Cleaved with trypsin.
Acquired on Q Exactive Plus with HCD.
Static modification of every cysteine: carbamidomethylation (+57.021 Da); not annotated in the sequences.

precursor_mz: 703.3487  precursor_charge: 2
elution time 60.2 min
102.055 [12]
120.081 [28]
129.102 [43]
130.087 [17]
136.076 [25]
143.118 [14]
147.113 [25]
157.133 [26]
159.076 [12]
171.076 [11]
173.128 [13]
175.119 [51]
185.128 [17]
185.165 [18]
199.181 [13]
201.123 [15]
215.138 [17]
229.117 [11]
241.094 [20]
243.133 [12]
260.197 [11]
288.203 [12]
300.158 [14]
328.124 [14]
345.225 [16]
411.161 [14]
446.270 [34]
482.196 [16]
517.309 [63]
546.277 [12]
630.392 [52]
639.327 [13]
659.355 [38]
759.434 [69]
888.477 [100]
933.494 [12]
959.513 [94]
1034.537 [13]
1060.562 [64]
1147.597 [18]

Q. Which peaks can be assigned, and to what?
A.
y(8)	888.477
y(9)	959.513
y(7)	759.434
y(10)	1060.562
y(5)	517.309
y(6)	630.392
y(1)	175.119
y(4)	446.270
int IA-28	157.133
b(4)-18	241.094
y(11)	1147.597
int EI-28	215.138
int IA	185.128
y(3)	345.225
b(5)-18	328.124
int EI	243.133
immonium E	102.055

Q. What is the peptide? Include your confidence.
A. GGSGSTAEEIATAVR
Confidence: secure
Competing matches: none close